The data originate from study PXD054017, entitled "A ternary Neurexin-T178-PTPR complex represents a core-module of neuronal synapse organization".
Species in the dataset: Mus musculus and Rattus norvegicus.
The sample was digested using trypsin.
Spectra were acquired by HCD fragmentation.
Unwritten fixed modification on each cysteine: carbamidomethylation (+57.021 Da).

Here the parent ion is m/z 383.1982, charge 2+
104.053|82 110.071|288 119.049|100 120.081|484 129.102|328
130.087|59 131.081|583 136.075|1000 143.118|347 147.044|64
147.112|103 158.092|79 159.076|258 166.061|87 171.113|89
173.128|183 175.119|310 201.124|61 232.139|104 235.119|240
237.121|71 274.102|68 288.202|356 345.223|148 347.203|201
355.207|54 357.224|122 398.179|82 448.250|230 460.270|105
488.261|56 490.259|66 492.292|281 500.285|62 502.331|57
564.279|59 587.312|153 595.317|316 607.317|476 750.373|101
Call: SADFLGR (prob. 99%)
Calculated mass: 764.3817 Da
Error: +0.2 ppm
Intensity explained: 35%
Bond coverage: 5 of 6
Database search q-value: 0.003
Observed mass: 764.382 Da
Stretches of unproven order: S1-A2
Matched peaks: 120.08 imm(F); 131.08 a2; 158.09 y1-NH3; 159.08 b2; 175.12 y1; 232.14 y2; 274.10 b3; 345.22 y3; 492.29 y4; 607.32 y5